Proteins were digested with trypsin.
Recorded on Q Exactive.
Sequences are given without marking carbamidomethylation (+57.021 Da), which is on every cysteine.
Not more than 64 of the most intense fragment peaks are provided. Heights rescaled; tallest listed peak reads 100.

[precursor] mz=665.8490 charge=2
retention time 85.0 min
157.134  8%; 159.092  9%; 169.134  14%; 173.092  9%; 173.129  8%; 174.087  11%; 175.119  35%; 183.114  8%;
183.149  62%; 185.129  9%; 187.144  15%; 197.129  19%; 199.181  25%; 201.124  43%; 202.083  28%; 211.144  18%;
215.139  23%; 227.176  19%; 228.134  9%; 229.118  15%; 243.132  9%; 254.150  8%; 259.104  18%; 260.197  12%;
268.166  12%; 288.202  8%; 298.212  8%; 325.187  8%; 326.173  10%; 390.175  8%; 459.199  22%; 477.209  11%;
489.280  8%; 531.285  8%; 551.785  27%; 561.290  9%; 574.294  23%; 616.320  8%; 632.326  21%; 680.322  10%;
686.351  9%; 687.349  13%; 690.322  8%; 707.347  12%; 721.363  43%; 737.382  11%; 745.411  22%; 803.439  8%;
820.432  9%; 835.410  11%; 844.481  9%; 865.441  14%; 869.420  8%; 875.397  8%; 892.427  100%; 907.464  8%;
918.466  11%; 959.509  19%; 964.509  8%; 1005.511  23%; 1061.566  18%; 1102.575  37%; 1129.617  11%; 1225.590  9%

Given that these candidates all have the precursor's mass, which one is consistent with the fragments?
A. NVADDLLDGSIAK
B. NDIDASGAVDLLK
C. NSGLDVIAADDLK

C, i.e. NSGLDVIAADDLK. Ion matches (b and y): 0 for A, 1 for B and 9 for C.

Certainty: 99%
Peak annotations:
174.087: a(2)
202.083: b(2)
259.104: b(3)
260.197: y(2)
561.290: y(5)
632.326: y(6)
745.411: y(7)
844.481: y(8)
959.509: y(9)
1129.617: y(11)